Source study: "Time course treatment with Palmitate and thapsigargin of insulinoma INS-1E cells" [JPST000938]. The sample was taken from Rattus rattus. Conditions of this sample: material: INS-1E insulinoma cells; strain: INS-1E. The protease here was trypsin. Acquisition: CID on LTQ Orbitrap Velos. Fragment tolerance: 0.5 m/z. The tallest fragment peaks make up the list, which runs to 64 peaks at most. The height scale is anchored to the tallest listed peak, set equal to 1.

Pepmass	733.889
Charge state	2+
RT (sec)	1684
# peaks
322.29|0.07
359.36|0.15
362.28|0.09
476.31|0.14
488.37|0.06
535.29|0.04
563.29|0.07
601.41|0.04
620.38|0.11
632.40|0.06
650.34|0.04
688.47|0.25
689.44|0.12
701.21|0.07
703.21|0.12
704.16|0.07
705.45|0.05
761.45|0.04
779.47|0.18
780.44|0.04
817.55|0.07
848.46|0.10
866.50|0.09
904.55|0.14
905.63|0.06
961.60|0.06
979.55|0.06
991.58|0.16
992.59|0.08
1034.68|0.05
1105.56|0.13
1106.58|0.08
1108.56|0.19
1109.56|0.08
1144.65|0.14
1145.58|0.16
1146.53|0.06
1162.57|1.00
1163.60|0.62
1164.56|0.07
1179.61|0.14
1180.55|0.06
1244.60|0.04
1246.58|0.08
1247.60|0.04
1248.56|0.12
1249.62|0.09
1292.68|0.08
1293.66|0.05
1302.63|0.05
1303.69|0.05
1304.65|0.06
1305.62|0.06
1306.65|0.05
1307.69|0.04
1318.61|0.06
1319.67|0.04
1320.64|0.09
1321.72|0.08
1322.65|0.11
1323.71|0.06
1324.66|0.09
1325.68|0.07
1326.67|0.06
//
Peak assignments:
359.36 y3
362.28 b1
476.31 b2
488.37 y4
535.29 a3
563.29 b3
601.41 y5
632.40 b4-H2O
650.34 b4
688.47 y6
689.44 y6 isotope
761.45 b5-H2O
779.47 b5
780.44 b5 isotope
817.55 y7
848.46 b6-H2O
866.50 b6
904.55 y8
905.63 y8 isotope
961.60 b7-H2O
979.55 b7
991.58 y9
992.59 y9 isotope
1105.56 y10
1106.58 y10 isotope
1108.56 b8
1109.56 b8 isotope
1162.57 b9-NH3
1163.60 b9-NH3 isotope
1179.61 b9
1180.55 b9 isotope
1292.68 b10
1293.66 b10 isotope
Best match: [+304.2054]-GNSSESIEAIR
Chance of being right: 0.99
Modifications: an iTRAQ 8-plex tag on the N-terminus; Formula: C53[13C]7H103N18[15N]O23; Calculated monoisotopic mass: 1465.7679 Da; Matched intensity: 66%; Bond coverage: 10 of 10; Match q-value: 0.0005; Protein match: Dynamin-like GTPase OPA1, mitochondrial (Opa1, Q2TA68); Position in protein: 506-516; Precursor neutral mass: 1465.763 Da; Order taken from the database: none